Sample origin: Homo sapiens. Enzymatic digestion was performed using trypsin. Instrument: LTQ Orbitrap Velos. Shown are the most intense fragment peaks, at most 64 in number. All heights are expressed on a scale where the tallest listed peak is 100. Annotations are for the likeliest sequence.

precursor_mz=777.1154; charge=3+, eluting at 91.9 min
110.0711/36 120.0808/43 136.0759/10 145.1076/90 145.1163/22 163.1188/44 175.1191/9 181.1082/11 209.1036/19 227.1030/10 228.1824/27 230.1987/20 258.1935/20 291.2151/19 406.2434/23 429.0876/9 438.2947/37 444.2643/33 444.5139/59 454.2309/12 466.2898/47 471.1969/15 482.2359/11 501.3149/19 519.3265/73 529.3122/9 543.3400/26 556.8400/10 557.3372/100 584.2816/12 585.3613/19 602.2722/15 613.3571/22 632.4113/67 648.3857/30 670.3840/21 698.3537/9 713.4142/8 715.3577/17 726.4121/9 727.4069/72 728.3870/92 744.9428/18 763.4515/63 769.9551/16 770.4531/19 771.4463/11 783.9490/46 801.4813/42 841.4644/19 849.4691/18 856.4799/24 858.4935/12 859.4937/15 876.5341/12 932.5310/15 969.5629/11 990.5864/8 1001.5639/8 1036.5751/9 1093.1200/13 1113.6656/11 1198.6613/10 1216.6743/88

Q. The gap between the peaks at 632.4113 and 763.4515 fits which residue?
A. The interval measures 131.0402 and matches methionine (M), residue mass 131.0405.

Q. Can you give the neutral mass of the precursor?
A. Neutral mass: 2328.324 Da; formula: (m/z − 1.00728) × 3.

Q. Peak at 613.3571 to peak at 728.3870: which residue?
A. The step is 115.0299; aspartate (D) has residue mass 115.0269 and matches it.

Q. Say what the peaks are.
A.
y1	291.2151
y2	406.2434
y3	519.3265
y4	632.4113
y5	763.4515
y6	876.5341
y7	990.5864
y9	1216.6743
y10^2	744.9428
y11^2	801.4813
y13^2	932.5310
y15^2	1036.5751
b1	258.1935
b3	466.2898
b4	613.3571
b5	728.3870
b6	841.4644
b7	1113.6656
b7^2	557.3372
b9^2	670.3840
b10^2	727.4069
b11^2	783.9490
b12^2	849.4691
y3-18	501.3149
y9-18	1198.6613
a1	230.1987
a3	438.2947
a4	585.3613
precursor-17^3	771.4463
AH-28 internal	181.1082
AH internal	209.1036
PE internal	227.1030
PENI internal	454.2309
AHFD internal	471.1969
FDLK(+144.10) internal	648.3857
PENIML internal	698.3537
imm(H)	110.0711
imm(F)	120.0808
intact tag	145.1076

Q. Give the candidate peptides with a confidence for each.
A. (+144.10)-IAHFDLK(+144.10)PENIMLLDK(+144.10)
How sure: very strong
Not ruled out: none

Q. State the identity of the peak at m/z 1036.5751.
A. Ion: y15^2. m/z: 1036.5751. Corresponds to the last 15 residues (AHFDLKPENIMLLDK), charge 2+.

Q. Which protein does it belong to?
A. Death-associated protein kinase 2 (DAPK2, Q9UIK4), residues 145 to 160 (other genes whose proteins hold it: 1).

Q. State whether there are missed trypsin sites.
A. Count: 0.